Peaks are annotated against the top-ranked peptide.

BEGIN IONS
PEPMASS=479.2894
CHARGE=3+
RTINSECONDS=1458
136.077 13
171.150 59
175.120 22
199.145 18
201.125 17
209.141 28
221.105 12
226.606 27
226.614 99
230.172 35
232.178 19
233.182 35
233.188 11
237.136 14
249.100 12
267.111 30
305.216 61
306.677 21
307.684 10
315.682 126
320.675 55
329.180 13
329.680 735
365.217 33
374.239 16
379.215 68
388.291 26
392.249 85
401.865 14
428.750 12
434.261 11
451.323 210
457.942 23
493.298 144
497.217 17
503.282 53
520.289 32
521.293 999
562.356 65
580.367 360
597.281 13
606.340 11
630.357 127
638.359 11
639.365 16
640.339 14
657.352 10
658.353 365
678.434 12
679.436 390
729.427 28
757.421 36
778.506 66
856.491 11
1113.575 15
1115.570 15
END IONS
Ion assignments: y1+ 451.32; y2+ 580.37; y3+ 679.44; y4+ 778.51; b1+ 392.25; b2+ 521.29; b3+ 658.35; b3++ 329.68; b4+ 757.42; b4++ 379.22; b5+ 856.49; b5++ 428.75; y2-H2O+ 562.36; b2-H2O+ 503.28; b3-H2O+ 640.34; b3-H2O++ 320.68; a2+ 493.30; a3+ 630.36; a4+ 729.43; VV-CO internal 171.15; VV internal 199.15; HV-CO internal 209.14; HV internal 237.14; EH-H2O internal 249.10; EH internal 267.11; whole tag 305.22
Call: [+304.2071]-SEHVVEK[+304.2071], near certain
Calculated mass: 1434.8328 Da; Error: +9.5 ppm; Intensity explained: 85%; Order taken from the database: none

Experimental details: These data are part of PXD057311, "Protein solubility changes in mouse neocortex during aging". The origin of the sample is Mus musculus. Experimental condition: run type: fraction series; material: neocortex; fraction: basic pH fraction 54. Digestion was done with trypsin. MS2 spectra: HCD, acquired on Orbitrap Exploris 480.